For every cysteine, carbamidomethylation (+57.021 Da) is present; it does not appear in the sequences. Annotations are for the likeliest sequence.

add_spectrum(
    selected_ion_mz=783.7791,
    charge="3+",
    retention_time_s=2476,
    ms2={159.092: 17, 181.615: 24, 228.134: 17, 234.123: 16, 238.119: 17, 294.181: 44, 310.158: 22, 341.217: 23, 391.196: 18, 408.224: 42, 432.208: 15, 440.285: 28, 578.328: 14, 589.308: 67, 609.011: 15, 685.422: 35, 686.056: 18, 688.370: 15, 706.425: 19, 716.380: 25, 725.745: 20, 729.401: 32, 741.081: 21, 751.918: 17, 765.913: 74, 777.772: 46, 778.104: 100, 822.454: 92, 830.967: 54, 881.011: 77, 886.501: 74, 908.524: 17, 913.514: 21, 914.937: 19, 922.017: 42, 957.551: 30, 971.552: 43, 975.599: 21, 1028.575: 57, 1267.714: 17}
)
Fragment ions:
294.181 y2 +FK
408.224 y3 +N
578.328 y5 +AV
706.425 y6 +K
975.599 y9 +GVI
881.011 y16²⁺
589.308 b5
716.380 b13²⁺
765.913 b14²⁺ +V
822.454 b15²⁺ +I
886.501 b16²⁺ +K
922.017 b17²⁺ +A
971.552 b18²⁺ +V
1028.575 b19²⁺ +N
391.196 y3-NH3
913.514 b17-NH3²⁺
777.772 parent-H2O³⁺
778.104 parent-NH3³⁺
228.134 int. AVG
Peptide call: FAVRDMRQTVAVGVIKAVNFK [probable]
Modifications: none
Theoretical neutral mass: 2348.3151 Da
Matched intensity: 65%
Backbone bonds with an ion: 9 of 20
Source protein: Elongation factor 1-alpha 1 (eEF1alpha1, P08736)
Protein's organism: Drosophila melanogaster

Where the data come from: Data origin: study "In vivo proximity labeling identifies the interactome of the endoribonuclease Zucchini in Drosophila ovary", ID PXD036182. Organism: Drosophila melanogaster. Recorded for this sample: material: ovary; extract: streptavidin-enriched biotinylated peptides. Cleaved with trypsin. The instrument was Orbitrap Eclipse, and the fragmentation method was HCD.